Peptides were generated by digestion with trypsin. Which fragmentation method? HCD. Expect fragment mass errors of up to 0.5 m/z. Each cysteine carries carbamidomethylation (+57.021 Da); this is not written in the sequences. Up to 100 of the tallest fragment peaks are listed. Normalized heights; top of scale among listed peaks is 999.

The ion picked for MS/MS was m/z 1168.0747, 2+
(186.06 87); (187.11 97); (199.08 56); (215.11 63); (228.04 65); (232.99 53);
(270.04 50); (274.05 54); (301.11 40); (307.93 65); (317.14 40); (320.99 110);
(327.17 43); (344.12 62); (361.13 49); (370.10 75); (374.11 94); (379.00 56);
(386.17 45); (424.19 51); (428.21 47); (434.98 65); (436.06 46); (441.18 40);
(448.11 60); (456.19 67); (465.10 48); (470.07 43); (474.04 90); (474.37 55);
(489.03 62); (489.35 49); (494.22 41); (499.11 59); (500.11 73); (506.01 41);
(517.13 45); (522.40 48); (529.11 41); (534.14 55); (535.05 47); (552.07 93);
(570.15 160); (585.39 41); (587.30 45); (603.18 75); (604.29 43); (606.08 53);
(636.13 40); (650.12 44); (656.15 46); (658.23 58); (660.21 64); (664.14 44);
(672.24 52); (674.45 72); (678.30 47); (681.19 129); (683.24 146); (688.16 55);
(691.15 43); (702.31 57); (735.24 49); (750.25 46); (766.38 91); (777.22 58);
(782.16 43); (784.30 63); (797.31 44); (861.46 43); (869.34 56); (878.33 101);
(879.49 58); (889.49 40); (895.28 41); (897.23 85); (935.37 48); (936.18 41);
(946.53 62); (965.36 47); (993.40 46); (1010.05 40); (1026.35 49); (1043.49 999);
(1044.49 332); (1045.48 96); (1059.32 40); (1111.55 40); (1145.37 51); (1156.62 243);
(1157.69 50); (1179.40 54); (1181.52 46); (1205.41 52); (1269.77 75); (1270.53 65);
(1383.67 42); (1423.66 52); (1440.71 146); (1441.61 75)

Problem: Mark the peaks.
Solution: 361.13 y3 +TLK, 474.04 y4 +L, 603.18 y5 +E, 674.45 y6 +A, 889.49 y8 +SQ, 946.53 y9 +G, 1043.49 y10 +P, 1156.62 y11 +L, 1269.77 y12 +L, 1383.67 y13 +N, 1440.71 y14 +G, 215.11 b2 +DV, 895.28 b7, 1179.40 b10 +GNL, 585.39 y5-H2O, 683.24 y13-H2O^2+, 664.14 b5-H2O, 878.33 b7-NH3, 935.37 b8-NH3, 187.11 a2, 494.22 a4, 879.49 b7-NH3 13C, 1044.49 y10 13C, 1157.69 y11 13C, 1441.61 y14 13C

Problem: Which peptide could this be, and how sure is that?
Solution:
1) DVFCCNVGNLLPGSQAELTLK (confidence 99%)

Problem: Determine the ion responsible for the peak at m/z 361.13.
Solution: Ion: y3. m/z: 361.13. Corresponds to the last 3 residues (TLK), charge 1+.